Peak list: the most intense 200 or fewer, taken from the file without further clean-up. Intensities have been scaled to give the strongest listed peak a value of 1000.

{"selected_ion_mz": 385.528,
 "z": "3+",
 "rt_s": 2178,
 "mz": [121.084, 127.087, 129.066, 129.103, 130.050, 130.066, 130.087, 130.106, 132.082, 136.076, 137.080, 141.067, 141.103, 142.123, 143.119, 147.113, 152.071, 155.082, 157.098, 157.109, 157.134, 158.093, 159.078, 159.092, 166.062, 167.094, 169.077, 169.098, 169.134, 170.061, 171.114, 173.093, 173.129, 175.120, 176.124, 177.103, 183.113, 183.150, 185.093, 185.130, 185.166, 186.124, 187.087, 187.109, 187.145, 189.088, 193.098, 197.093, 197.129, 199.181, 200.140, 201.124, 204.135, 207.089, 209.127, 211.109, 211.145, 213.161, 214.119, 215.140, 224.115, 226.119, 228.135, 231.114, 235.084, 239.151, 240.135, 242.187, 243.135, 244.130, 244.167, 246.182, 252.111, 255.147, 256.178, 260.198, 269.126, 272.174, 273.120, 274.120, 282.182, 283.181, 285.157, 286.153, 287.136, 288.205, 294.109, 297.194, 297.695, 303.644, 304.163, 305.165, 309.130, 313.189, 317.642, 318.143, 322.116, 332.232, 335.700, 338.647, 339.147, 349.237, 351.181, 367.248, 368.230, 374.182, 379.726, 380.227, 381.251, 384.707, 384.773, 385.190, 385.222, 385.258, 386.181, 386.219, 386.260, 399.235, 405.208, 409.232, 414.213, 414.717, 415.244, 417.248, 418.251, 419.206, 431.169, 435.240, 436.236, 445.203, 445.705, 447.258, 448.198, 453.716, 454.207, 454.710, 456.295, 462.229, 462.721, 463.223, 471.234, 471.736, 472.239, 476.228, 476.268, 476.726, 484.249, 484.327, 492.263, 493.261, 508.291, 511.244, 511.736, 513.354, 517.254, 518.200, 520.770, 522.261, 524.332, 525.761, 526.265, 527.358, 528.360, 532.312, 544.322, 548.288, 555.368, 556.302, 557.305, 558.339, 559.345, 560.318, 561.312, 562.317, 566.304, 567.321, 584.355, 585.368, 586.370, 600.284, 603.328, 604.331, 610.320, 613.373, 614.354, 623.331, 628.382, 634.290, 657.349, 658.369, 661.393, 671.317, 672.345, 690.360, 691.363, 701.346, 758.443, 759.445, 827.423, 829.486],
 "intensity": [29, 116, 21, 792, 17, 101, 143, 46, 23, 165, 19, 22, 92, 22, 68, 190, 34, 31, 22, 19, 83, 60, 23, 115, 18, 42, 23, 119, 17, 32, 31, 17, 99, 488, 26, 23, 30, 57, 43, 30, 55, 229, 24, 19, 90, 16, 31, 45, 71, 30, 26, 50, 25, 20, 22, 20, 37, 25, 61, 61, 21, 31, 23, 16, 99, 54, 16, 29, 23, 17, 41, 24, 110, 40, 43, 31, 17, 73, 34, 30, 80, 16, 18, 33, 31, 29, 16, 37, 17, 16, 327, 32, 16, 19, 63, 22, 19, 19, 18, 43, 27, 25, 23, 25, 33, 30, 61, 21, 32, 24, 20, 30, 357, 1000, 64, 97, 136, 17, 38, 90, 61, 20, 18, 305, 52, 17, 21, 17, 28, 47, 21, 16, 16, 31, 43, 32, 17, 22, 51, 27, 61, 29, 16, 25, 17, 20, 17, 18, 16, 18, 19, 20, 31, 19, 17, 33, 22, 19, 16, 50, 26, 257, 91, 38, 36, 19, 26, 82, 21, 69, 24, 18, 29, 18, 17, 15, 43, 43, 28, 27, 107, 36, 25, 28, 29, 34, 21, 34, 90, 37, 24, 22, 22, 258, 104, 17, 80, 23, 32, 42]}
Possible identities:
1. NVNHSWIER, 99%
Mods: none | Chemical formula: C50H75N17O15 | Matched intensity: 25% | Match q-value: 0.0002 | Protein match: La-related protein 7 (LARP7, Q4G0J3) | Position in protein: 135-143 | Precursor neutral mass: 1153.562 Da
Peak assignments: 175.120 y1; 304.163 y2; 417.248 y3; 690.360 y5; 186.124 a2; 159.092 imm. W; 603.328 y4; 691.363 y5 iso1; 414.213 y6²⁺; 214.119 b2; 471.234 y7²⁺; 158.093 y1-NH3; 418.251 y3 iso1; 462.721 y7-NH3²⁺; 197.093 b2-NH3; 405.208 y6-H2O²⁺; 604.331 y4 iso1; 286.153 y2-H2O; 305.165 y2 iso1; 827.423 y6; 287.136 y2-NH3; 471.736 y7²⁺ iso1; 463.223 y7-NH3²⁺ iso1; 176.124 y1 iso1; 351.181 internal VNH; 672.345 y5-H2O; 209.127 y3²⁺; 520.770 y8²⁺; 462.229 y7-H2O²⁺; 414.717 y6²⁺ iso1; 157.109 y1-H2O; 399.235 y3-H2O; 448.198 b4-NH3; 472.239 y7²⁺ iso2

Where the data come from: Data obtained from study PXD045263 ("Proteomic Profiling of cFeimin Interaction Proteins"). Source organism: Homo sapiens. Conditions of this sample: strain: HSkMC; material: skeletal muscle cells; genotype: overexpression of Flag-tagged cFeimin; treatment: adenoviral infection; bait Flag-cFeimin; time: 48 h differentiation; extract: anti-Flag (DYKDDDK) agarose pull-down; fraction: gel region 50-75 kDa. The peptides come from proteins digested with trypsin. The instrument in this experiment was Orbitrap Fusion; ions were fragmented by HCD.